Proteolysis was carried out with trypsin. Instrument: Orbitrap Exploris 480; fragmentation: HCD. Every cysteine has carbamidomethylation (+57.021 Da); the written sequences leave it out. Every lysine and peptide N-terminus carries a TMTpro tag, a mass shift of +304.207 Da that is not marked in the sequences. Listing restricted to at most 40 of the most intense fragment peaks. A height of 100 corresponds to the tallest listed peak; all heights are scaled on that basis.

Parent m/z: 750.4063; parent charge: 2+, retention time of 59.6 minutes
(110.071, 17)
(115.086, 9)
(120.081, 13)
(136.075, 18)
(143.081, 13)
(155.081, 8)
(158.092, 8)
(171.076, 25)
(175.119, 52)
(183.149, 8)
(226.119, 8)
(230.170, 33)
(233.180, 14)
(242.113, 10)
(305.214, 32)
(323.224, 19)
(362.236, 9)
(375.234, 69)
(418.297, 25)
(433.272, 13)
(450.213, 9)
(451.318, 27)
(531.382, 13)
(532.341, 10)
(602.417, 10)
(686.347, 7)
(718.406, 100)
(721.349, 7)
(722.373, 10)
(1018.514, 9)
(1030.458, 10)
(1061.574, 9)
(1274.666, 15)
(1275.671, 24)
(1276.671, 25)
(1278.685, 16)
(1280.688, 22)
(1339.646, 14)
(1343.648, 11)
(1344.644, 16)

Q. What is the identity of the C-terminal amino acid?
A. R, arginine.

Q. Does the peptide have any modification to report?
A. Yes, namely oxidation on M5.

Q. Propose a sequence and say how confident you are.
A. LIASM[Oxidation]SSDSLR
Probability: 0.98

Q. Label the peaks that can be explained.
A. {"175.119": "y1+", "375.234": "y3+", "418.297": "b1+", "531.382": "b2+", "602.417": "b3+", "158.092": "y1-NH3+", "1018.514": "y10-CH4SO+", "1061.574": "b8-CH4SO+", "718.406": "p-CH4SO++", "305.214": "intact tag"}

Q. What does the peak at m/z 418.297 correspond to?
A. m/z 418.297 is due to b1+, that is, the first residue (L), charge 1+.

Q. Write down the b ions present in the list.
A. b1, b2 and b3.